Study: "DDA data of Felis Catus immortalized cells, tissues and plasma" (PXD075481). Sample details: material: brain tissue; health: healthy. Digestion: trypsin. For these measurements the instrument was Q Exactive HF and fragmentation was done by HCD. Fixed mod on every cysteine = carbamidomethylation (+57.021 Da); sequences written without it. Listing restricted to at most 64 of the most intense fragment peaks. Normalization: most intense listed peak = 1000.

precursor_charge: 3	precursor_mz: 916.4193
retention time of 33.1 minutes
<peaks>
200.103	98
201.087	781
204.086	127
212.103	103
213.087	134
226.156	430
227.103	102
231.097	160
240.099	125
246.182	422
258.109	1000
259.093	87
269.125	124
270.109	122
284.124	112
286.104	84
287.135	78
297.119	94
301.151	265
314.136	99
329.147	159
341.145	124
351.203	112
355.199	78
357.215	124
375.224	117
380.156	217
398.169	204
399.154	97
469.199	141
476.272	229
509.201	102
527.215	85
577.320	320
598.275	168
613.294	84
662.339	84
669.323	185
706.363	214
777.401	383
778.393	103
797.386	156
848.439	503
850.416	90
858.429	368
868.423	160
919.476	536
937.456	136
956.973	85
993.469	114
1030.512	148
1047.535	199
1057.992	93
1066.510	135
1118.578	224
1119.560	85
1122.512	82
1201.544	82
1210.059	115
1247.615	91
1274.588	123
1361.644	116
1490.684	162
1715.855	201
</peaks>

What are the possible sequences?
AEGAGTEEEGTPKENEAQAAAETTEVK
How sure: 99%

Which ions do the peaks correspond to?
- 200.103: int(AQ)
- 201.087: b2
- 213.087: int(TE-H2O)
- 226.156: int(PK)
- 231.097: int(TE)
- 240.099: b3-H2O
- 246.182: y2
- 258.109: b3
- 259.093: int(EE)
- 287.135: int(GAGT)
- 301.151: a4
- 329.147: b4
- 355.199: int(PKE)
- 357.215: y3-H2O
- 375.224: y3
- 476.272: y4
- 577.320: y5
- 669.323: int(PKENEA)
- 706.363: y6
- 777.401: y7
- 848.439: y8
- 858.429: y16^2+
- 919.476: y9
- 937.456: y18^2+
- 993.469: y19-NH3^2+
- 1030.512: y10-NH3
- 1047.535: y10
- 1057.992: y20-NH3^2+
- 1066.510: y20^2+
- 1118.578: y11
- 1122.512: y21-NH3^2+
- 1201.544: y23-NH3^2+
- 1210.059: y23^2+
- 1247.615: y12
- 1361.644: y13
- 1715.855: y16

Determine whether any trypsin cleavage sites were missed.
1, namely after K13.